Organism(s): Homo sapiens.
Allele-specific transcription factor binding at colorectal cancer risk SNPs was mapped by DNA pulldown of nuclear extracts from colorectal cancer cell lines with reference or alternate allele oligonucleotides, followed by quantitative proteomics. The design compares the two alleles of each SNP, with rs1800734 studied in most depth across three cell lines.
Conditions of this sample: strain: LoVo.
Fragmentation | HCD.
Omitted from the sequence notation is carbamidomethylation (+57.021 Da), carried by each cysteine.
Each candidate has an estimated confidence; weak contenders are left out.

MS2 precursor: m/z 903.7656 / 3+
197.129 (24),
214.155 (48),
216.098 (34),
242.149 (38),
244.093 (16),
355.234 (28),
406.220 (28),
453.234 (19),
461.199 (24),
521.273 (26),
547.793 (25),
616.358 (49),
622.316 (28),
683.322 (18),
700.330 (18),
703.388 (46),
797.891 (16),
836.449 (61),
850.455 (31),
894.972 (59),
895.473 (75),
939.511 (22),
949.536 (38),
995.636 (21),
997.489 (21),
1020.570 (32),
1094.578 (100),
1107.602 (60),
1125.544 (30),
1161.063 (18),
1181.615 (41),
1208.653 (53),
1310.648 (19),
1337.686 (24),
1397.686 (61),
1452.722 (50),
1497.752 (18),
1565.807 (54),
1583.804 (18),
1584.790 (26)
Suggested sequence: SSSQASGITGSYSVSESPFFSPIHLH
Match confidence: 0.90
Modified residues: none
Mass error: +1.2 ppm
Fragment annotation:
1094.578: y9
1397.686: y12
616.358: y5
703.388: y6
1181.615: y10
216.098: internal ASG
850.455: y7
406.220: y3
547.793: y9^2+
461.199: b5
1310.648: y11
700.330: b8-H2O
244.093: b3-H2O
Likely interfering peptide: QLLDETSAITLTSTWK (2+, m/z 903.98): b2 242.149, b3 355.234, y4 521.273, y5 622.316, y7 836.449, y8 949.536, y9 1020.570, y10 1107.602, y11 1208.653, y12 1337.686, y13 1452.722, y14 1565.807